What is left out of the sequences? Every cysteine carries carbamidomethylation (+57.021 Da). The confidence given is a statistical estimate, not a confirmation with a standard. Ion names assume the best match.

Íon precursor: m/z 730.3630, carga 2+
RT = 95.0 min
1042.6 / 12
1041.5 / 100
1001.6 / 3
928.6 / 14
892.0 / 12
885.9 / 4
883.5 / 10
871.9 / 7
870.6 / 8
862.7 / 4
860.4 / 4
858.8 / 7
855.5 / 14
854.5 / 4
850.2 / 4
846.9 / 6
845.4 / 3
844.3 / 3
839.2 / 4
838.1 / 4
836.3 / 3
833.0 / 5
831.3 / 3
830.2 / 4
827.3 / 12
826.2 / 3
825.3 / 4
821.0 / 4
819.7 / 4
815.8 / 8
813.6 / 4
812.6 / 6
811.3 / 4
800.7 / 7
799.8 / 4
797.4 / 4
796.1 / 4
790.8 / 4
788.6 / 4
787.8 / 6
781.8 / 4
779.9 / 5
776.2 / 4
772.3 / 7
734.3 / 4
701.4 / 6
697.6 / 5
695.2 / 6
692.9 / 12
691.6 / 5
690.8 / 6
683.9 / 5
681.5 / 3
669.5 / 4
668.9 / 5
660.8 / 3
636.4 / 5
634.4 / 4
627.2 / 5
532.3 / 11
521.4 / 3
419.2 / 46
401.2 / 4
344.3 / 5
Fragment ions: 419.2 is y(4); 532.3 is y(5) +I; 860.4 is y(8) +SLQ; 928.6 is b(8); 1041.5 is b(9) +I; 692.9 is b(12)++ +PDM; 1042.6 is b(9) 13C
Best candidate: DQSIRSLQIPDMG [near certain]
Molecular formula: C60H102N18O22S
Calculated monoisotopic mass: 1458.7137 Da
Precursor mass error: -1.5 ppm
Cleavages seen: 4 of 12
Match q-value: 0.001
Protein match: Glutamate synthase [NADH] (glt1, Q9C102)
Neutral mass: 1458.711 Da

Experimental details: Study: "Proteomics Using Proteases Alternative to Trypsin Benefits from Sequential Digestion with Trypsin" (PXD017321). The biological material was derived from Schizosaccharomyces pombe OY26. Cells lysed in RIPA with protease inhibitors, short in-gel run on 4-12% Bis-Tris gel, reduction/alkylation, in-gel digestion (AspN or GluC, 16 h), C18 StageTip desalting; nanoLC C18 110 min gradient, Orbitrap Elite, top-20 CID in ion trap. Sample details: strain: oy26; material: whole cell lysate; extract: in-gel digest with AspN. Proteins were digested with Asp-N. Acquisition details: instrument LTQ Orbitrap Elite, fragmentation CID. The fragment scans are low resolution (about ±0.5 m/z).